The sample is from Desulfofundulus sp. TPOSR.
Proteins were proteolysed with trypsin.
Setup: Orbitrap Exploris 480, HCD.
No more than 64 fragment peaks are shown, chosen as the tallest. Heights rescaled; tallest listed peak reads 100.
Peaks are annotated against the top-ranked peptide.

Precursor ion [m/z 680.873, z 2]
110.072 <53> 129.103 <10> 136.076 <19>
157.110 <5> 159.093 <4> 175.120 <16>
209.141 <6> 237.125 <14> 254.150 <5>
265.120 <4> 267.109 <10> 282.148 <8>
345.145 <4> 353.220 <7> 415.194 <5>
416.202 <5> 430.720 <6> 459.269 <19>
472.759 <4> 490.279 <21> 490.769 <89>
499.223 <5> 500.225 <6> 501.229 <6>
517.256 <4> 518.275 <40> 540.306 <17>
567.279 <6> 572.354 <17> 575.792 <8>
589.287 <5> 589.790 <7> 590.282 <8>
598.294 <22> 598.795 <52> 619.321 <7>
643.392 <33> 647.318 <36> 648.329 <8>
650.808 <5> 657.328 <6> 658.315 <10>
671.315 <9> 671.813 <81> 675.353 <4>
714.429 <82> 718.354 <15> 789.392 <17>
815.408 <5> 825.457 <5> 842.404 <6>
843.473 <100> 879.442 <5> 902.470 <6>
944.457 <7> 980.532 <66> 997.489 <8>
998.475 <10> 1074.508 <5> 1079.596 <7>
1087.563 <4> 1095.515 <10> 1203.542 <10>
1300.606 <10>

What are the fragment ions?
imm. H (110.072) | y1-H2O (157.110) | y1 (175.120) | a3 (254.150) | b3-NH3 (265.120) | internal-HE (267.109) | b3 (282.148) | y4 (459.269) | a5 (490.279) | y9 2+ (490.769) | b5 (518.275) | y10 2+ (540.306) | y5 (572.354) | a6 (619.321) | y6 (643.392) | b6 (647.318) | y7 (714.429) | b7 (718.354) | b8 (789.392) | y8-H2O (825.457) | y8 (843.473) | b9 (902.470) | y9 (980.532) | y10 (1079.596) | b11 (1087.563)

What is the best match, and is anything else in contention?
[Gln->pyro-Glu]-QAVVHEAALGQVR - 0.99

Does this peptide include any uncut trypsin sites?
No missed cleavages.

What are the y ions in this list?
y1, y4, y5, y6, y7, y8, y9 and y10.